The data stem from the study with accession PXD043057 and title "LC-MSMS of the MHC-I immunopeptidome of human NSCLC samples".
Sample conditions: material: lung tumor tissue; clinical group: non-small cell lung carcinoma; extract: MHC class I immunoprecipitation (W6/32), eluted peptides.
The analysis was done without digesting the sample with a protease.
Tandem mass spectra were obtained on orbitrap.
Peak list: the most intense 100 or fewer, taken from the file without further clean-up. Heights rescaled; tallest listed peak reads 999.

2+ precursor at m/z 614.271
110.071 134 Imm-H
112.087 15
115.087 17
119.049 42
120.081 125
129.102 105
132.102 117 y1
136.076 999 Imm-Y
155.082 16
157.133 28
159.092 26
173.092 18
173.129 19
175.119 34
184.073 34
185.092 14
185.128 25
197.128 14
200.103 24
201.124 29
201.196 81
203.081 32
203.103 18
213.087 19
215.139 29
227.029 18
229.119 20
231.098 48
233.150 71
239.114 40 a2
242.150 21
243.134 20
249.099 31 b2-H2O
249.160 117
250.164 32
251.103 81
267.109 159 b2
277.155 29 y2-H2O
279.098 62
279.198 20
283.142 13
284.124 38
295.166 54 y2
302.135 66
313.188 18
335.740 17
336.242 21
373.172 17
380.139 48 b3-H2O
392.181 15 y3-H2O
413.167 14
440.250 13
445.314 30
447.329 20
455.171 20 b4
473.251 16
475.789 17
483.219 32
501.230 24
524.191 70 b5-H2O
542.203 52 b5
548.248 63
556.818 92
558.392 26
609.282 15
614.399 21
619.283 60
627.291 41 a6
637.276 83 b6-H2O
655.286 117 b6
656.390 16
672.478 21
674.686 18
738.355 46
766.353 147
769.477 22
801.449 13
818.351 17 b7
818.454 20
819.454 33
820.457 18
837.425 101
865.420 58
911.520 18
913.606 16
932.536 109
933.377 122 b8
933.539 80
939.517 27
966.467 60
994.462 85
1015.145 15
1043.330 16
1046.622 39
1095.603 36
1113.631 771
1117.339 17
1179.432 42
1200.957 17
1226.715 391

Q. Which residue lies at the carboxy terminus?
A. Leucine or isoleucine [L/I].

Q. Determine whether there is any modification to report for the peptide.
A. Modifications to report: none.

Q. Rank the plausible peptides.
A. HEMGSLYDYL
Assignment confidence: 0.99